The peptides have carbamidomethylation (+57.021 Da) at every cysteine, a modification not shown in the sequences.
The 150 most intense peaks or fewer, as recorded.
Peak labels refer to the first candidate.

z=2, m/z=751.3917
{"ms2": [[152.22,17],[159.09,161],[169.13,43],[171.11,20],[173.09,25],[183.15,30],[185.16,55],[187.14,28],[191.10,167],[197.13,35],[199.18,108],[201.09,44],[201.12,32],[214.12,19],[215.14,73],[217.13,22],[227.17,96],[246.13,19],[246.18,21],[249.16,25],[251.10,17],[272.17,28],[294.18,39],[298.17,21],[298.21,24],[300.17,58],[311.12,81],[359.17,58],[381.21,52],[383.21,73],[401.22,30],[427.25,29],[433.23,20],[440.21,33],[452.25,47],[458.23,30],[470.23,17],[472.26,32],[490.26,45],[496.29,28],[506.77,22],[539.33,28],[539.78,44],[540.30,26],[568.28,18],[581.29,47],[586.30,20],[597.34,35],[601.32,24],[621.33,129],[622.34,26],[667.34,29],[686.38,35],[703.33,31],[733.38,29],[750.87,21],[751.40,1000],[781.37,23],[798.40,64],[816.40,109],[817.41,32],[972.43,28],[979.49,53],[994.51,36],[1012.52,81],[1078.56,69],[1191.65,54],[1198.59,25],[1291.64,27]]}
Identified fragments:
y2	191.10
y4	490.26
y6	686.38
b2	227.17
b3	298.21
b4	427.25
b6	601.32
b8	816.40
b10	1012.52
b11	1198.59
y2-H2O	173.09
y4-H2O	472.26
b8-H2O	798.40
b10-H2O	994.51
a2	199.18
p++	751.40
int(PVW)	383.21
int(WLT)	401.22
int(PVWLT)	597.34
imm(W)	159.09
b8 13C	817.41
Top candidate: ILAESSSQPVWLTA
Probability: 0.99
Also possible: nothing close
Elemental formula: C68H108N16O22 | Precursor error: -9.0 ppm | Bonds covered: 8 of 13 | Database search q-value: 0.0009 | Peptide ends: one end was not made by the enzyme | Order taken from the database: S7-Q8, P9-V10, T13-A14

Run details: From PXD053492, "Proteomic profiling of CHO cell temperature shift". The sample originates from Cricetulus griseus. The sample: strain: CHO-K1 (monoclonal antibody producing); material: cells; medium: SFM-II; treatment: temperature shift to 31 °C. The peptides result from digestion with trypsin. Acquisition details: instrument Orbitrap Eclipse, fragmentation HCD.